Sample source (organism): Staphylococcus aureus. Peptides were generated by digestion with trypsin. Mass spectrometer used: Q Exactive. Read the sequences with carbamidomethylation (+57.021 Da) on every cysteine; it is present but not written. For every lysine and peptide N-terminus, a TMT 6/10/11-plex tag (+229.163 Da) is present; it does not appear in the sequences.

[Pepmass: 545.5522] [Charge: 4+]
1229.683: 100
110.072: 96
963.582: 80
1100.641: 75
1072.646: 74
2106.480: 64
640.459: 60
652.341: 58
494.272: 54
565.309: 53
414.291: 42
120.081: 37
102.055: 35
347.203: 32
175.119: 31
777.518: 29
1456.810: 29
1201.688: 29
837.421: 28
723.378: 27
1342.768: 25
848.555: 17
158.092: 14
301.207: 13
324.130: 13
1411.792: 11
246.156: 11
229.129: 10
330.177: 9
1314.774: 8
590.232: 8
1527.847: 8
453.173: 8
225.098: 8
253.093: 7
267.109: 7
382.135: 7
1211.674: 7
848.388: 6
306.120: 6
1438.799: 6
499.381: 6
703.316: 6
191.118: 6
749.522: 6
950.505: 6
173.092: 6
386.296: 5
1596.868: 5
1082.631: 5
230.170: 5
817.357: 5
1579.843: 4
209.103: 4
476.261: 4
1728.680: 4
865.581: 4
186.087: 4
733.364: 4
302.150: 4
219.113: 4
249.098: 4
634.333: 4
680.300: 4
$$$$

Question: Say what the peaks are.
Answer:
ion	m/z
y1 +R	175.119
y2 +A	246.156
y3 +T	347.203
y4 +F	494.272
y5 +A	565.309
y6 +S	652.341
y7 +A	723.378
y8 +N	837.421
y9 +L	950.505
b1 +A	301.207
b2 +L	414.291
b4 +IL	640.459
b5 +H	777.518
b6 +A	848.555
b7 +D	963.582
b8 +H	1100.641
b9 +E	1229.683
b10 +L	1342.768
b11 +N	1456.810
b12 +A	1527.847
y1-NH3	158.092
y2-NH3	229.129
y3-NH3	330.177
y4-H2O	476.261
y6-H2O	634.333
b8-H2O	1082.631
b9-H2O	1211.674
b11-H2O	1438.799
b13-H2O	1596.868
a2	386.296
a3	499.381
a5	749.522
a8	1072.646
a9	1201.688
a10	1314.774
int TA	173.092
int NA	186.087
int AF-CO	191.118
int HA	209.103
int AF	219.113
int DH-CO	225.098
int HE-H2O	249.098
int DH	253.093
int HE	267.109
int HAD	324.130
int DHE	382.135
int ADHE	453.173
Imm-E	102.055
Imm-H	110.072
Imm-F	120.081
intact tag	230.170

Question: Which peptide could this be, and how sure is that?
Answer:
1) ALILHADHELNASAFTAR	99%

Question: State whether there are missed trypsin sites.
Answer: No missed cleavages.

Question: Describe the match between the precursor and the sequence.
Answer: Calc. m/z 545.5510, error +2.2 ppm.